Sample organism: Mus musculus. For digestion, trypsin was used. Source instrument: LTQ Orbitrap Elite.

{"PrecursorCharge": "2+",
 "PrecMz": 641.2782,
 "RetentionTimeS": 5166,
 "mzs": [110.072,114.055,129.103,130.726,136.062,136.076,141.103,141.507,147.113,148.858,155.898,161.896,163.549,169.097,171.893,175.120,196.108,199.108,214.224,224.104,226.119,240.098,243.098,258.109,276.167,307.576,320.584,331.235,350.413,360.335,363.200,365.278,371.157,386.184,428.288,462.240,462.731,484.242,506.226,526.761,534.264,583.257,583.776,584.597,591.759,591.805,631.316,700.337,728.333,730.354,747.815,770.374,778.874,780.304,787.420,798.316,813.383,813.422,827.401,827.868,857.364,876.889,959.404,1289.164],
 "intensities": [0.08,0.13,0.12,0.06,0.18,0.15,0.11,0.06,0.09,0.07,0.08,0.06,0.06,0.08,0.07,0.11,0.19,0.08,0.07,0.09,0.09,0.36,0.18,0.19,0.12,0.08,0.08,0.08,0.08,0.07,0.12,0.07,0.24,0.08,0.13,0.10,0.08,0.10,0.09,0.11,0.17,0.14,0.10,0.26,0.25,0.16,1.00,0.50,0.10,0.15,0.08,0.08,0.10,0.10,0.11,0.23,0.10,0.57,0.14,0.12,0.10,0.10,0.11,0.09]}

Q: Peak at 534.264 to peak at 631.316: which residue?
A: Taking the difference yields 97.052, in agreement with proline (P), residue mass 97.053.

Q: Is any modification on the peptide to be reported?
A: Reportable modification: yes; acetylation on the N-terminus and phosphorylation on S5.

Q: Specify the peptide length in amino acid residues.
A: A total of 11 residues.

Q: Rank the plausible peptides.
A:
1. [Acetyl]-AEQLS[Phospho]PGNSTR | almost certain, 99%

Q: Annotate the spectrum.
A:
114.055: b1
175.120: y1
243.098: b2
276.167: y2
363.200: y3
371.157: b3
484.242: b4
534.264: y5
631.316: y6
700.337: y7-H3PO4
780.304: y7-H2O
798.316: y7
813.422: y8-H3PO4

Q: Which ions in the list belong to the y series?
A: y1, y2, y3, y5, y6 and y7.

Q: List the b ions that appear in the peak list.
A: b1, b2, b3 and b4.

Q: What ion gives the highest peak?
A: At m/z 631.316 the ion is y6, which denotes the last 6 residues (PGNSTR), charge 1+.

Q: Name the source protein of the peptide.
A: Ring finger protein 113A1 (Rnf113a1, Q8R3P8), residues 2 to 12.